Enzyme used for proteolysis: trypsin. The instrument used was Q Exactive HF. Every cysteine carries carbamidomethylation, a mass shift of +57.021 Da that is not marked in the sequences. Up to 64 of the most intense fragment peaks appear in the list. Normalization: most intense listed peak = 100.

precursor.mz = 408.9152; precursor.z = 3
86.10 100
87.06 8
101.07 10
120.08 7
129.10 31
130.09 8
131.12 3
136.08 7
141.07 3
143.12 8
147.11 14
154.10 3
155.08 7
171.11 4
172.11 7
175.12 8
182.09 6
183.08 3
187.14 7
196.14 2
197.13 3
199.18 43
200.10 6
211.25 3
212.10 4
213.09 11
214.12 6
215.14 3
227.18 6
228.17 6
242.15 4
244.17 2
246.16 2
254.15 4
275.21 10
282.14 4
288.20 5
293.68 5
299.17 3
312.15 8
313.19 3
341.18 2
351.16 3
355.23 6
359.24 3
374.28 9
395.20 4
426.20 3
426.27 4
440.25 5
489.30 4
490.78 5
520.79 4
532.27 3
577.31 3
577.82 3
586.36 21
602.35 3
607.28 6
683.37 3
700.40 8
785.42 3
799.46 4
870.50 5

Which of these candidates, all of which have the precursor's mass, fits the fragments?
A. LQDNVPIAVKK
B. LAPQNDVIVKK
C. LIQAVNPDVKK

C; LIQAVNPDVKK. Matching the b and y ions to the spectrum gives 4 for A, 3 for B and 12 for C.

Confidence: 99%
Assignments: 86.10 = immonium L/I | 199.18 = a2 | 129.10 = y1-H2O | 586.36 = y5 | 147.11 = y1 | 213.09 = int PD | 101.07 = immonium Q | 275.21 = y2 | 374.28 = y3 | 87.06 = immonium N | 143.12 = int AV-CO | 312.15 = int PDV | 700.40 = y6 | 130.09 = y1-NH3 | 172.11 = int QA-CO | 200.10 = int QA | 228.17 = int VK | 355.23 = b3 | 214.12 = int VN | 227.18 = b2 | 293.68 = y5++ | 440.25 = int PDVK | 490.78 = y9-H2O++ | 870.50 = y8 | 489.30 = y4 | 799.46 = y7 | 426.27 = b4 | 242.15 = int IQ | 171.11 = int AV | 212.10 = int NP | 426.20 = int VNPD | 313.19 = int IQA | 683.37 = y6-NH3 | 299.17 = int QAV